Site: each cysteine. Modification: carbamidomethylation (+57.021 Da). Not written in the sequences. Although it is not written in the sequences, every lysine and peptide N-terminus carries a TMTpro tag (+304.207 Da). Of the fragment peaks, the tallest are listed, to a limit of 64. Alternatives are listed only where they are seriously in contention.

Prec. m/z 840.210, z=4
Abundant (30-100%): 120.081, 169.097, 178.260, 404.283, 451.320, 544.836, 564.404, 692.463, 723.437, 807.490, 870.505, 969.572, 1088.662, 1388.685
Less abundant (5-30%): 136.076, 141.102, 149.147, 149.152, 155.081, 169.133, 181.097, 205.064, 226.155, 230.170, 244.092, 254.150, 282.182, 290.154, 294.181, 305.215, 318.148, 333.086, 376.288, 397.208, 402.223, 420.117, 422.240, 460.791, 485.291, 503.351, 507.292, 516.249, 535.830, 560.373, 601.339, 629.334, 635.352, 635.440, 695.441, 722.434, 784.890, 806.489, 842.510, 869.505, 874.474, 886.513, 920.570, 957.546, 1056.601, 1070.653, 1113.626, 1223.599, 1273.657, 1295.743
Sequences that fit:
* VVGYFVSGCDPTIM[Oxidation]GIGPVPAIN[Deamidated]GALK [80%]
* VVGYFVSGCDPTIMGIGP[Oxidation]VPAIN[Deamidated]GALK [10%]
* VVGYFVSGCDP[Oxidation]TIMGIGPVPAIN[Deamidated]GALK [5%]
Source protein: 3-ketoacyl-CoA thiolase, mitochondrial (Acaa2, Q8BWT1)
Protein positions: 279-305
Protein's organism: Mus musculus
Observed mass: 3356.811 Da
Fragment ions for the first candidate:
imm. F 120.081
imm. Y 136.076
internal-PA-CO 141.102
internal-GP 155.081
internal-PA 169.097
internal-M[Oxidation]G 205.064
internal-N[Deamidated]GA 244.092
internal-GPV 254.150
internal-PAI 282.182
internal-PVP 294.181
whole tag 305.215
internal-IM[Oxidation]G 318.148
internal-GCD 333.086
a1 376.288
internal-PAIN[Deamidated] 397.208
b1 404.283
internal-SGCD 420.117
y1 451.320
y6++ 460.791
b2 503.351
internal-PTIM[Oxidation]G 516.249
y8++ 544.836
b3 560.373
y2 564.404
internal-PTIM[Oxidation]GI 629.334
y3 635.440
y4 692.463
a4 695.441
b4 723.437
y5 807.490
a5 842.510
b5 870.505
y15++ 886.513
y6 920.570
b6 969.572
b7 1056.601
y8 1088.662
b8 1113.626
b9 1273.657
b10 1388.685

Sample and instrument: organism=Mus musculus. The digesting enzyme was trypsin. Data were collected with HCD fragmentation on Orbitrap Fusion Lumos.